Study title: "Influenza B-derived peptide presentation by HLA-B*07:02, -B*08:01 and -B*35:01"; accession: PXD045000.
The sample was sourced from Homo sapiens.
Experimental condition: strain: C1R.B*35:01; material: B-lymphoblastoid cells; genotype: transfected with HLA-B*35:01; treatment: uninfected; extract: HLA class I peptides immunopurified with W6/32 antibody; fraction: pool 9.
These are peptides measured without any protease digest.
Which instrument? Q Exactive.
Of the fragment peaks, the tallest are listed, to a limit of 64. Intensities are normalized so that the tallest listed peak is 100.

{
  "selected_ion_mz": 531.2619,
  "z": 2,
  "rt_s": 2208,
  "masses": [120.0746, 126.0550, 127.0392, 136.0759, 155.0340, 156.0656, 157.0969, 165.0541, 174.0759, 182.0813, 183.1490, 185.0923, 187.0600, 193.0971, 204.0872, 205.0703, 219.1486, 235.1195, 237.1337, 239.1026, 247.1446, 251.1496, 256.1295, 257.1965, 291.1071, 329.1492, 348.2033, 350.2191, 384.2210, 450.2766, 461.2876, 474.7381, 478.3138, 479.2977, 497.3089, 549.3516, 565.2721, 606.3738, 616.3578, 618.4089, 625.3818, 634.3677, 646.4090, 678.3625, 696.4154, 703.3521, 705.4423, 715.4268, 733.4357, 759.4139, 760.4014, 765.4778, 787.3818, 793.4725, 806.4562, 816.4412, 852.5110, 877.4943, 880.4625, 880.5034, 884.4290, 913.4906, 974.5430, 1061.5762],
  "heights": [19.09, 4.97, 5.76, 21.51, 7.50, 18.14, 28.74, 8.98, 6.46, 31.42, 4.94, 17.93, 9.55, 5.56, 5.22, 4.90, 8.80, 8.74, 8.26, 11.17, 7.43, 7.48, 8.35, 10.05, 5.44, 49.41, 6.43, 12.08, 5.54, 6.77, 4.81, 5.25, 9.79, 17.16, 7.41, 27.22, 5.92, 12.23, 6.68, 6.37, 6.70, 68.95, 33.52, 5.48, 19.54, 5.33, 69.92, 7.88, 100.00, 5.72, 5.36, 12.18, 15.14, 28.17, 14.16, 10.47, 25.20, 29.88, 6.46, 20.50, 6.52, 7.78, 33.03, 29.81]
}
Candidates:
* LPHLQSM(ox)GY (confidence 90%)
Mods: oxidation on M7
Formula: C47H72N12O14S
Theoretical neutral mass: 1060.5012 Da
Intensity explained: 10%
Protein: Nuclear factor of activated T-cells, cytoplasmic 3 (NFATC3, Q12968)
Position in protein: 876-884
Protein's organism: Homo sapiens
Order taken from the database: L1-H3, Q5-M7
Interpreted peaks:
m/z 136.0759: imm(Y)
m/z 182.0813: y1
m/z 183.1490: a2
m/z 239.1026: y2
m/z 348.2033: b3
m/z 461.2876: b4
m/z 759.4139: b7-CH4SO
m/z 816.4412: b8-CH4SO
m/z 884.4290: y8-CH4SO
Likely interfering peptide: SPAKIHVFY (2+, m/z 531.30): b2 185.0923, b3 256.1295, y2 329.1492, b4 384.2210, b5 497.3089, b6 634.3677, y5 678.3625, b7 733.4357, y6 806.4562, y7 877.4943, b8 880.5034, y8 974.5430